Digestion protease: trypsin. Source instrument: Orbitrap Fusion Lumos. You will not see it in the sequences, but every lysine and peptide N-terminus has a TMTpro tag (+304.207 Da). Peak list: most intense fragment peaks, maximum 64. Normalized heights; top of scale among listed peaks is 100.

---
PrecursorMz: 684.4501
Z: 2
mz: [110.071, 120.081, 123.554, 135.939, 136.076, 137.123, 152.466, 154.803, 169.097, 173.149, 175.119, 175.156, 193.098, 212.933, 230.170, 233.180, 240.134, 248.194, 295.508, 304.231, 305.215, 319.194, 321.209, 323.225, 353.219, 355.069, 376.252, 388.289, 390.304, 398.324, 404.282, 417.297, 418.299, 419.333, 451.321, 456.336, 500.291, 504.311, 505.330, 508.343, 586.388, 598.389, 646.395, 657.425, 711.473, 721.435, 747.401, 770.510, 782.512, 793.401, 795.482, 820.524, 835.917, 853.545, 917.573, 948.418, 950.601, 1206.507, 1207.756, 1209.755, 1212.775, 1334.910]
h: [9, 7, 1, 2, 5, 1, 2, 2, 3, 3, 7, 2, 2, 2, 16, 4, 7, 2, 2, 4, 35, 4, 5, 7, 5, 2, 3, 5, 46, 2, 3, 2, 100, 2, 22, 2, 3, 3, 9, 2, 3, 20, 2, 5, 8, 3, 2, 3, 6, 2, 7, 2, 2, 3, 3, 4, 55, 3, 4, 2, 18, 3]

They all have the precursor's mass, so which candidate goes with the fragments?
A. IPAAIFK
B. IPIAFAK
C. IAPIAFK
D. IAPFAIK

A (IPAAIFK).

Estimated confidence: 99%
Peak identities: y1 = 451.321, y2 = 598.389, y3 = 711.473, y4 = 782.512, y5 = 853.545, y6 = 950.601, b1 = 418.299, b3 = 586.388, b4 = 657.425, b5 = 770.510, b6 = 917.573, a1 = 390.304, int PA = 169.097, int PAA = 240.134, int PAAI = 353.219, int PAAIF = 500.291, imm(F) = 120.081, whole tag = 305.215